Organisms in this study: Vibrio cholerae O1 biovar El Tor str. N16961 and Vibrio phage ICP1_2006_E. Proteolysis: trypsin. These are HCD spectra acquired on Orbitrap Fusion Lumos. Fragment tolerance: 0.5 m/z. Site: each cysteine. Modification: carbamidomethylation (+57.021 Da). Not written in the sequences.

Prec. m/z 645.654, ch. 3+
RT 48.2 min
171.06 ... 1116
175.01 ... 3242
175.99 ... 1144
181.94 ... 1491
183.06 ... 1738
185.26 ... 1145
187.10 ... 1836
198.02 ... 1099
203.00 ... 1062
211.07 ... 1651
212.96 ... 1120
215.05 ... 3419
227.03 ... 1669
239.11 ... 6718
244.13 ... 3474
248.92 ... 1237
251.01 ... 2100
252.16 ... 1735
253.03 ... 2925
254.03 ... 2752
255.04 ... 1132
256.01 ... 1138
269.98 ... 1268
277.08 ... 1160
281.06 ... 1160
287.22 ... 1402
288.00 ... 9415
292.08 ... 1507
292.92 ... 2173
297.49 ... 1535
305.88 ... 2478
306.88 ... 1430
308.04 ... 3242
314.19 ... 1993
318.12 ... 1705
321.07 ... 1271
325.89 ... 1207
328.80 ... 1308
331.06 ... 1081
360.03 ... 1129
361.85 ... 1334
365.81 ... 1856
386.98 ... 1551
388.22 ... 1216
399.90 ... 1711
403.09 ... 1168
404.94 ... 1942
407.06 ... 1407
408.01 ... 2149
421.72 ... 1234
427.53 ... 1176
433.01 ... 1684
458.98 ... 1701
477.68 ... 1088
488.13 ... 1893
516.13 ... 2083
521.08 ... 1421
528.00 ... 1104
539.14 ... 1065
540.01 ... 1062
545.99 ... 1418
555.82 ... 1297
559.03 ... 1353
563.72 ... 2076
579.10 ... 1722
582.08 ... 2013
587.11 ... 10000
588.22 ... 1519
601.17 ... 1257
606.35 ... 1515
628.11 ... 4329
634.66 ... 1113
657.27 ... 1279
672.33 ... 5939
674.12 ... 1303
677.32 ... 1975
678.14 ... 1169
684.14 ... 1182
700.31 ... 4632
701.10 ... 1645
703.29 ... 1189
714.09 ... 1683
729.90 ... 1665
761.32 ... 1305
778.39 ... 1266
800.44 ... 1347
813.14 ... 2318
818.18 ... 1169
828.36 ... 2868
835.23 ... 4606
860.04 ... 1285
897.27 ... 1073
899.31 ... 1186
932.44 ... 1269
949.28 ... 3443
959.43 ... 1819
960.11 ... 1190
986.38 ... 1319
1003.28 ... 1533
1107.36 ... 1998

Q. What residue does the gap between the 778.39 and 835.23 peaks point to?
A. The interval measures 56.84 and matches glycine (G), residue mass 57.02.

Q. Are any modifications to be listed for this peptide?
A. Yes, it bears methylation on E17.

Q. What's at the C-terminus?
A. That is arginine (R).

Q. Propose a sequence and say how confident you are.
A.
  MRDLALQSANGTNSASE(+14.02)R (confidence 90%)

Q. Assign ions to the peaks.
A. 175.01 y1, 269.98 b2-H2O, 288.00 b2, 318.12 y2, 403.09 b3, 516.13 b4, 587.11 b5, 588.22 b5 iso1, 700.31 b6, 778.39 y7, 828.36 b7, 835.23 y8, 949.28 y9, 986.38 b9, 1107.36 y11

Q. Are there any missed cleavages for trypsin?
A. 1, namely after R2.

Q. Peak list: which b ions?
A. b2, b3, b4, b5, b6, b7 and b9.

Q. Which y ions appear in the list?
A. y1, y2, y7, y8, y9 and y11.

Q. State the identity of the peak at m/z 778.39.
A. Assignment for m/z 778.39: y7, i.e. the last 7 residues (TNSASER), charge 1+.